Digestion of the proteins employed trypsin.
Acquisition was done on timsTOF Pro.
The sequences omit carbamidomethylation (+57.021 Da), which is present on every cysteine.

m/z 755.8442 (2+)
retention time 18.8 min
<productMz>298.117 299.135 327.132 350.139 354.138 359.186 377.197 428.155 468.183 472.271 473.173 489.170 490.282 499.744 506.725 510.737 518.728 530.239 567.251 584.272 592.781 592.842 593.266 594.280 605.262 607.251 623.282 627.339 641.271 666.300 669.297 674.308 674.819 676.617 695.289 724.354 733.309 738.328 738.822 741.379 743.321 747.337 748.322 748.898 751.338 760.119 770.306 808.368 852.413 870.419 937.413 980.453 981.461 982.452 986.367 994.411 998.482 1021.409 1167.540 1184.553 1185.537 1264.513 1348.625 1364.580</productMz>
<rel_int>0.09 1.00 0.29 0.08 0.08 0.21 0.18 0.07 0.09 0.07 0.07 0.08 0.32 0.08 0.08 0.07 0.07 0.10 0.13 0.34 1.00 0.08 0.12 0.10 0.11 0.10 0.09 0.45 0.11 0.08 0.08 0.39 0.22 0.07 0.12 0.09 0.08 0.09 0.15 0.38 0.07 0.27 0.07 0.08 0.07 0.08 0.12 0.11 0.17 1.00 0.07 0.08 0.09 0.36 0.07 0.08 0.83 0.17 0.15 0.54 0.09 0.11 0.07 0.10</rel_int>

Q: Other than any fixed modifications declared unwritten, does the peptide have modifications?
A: No, none to report.

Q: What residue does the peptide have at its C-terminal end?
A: K = lysine.

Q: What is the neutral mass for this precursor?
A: With 1.00728 as the proton mass, (m/z − 1.00728) × 2 = 1509.674 Da.

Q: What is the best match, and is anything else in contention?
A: YYWQENHLETK, probability 99%

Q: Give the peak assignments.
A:
y7	870.42
y9^2	592.78
a2	299.14
y8	998.48
y9	1184.55
y5	627.34
y10^2	674.31
y6	741.38
y9-NH3^2	584.27
y4	490.28
b2	327.13
precursor-NH3^2	747.34
y3-H2O	359.19
y3	377.20
y7-H2O	852.41
b7	1021.41
y9-NH3	1167.54
b5	770.31
b4	641.27
b10	1364.58
y6-NH3	724.35
y8-NH3	981.46
y8-H2O	980.45
y8^2	499.74
y4-H2O	472.27

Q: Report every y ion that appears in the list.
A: y3, y4, y5, y6, y7, y8, y9 and y10.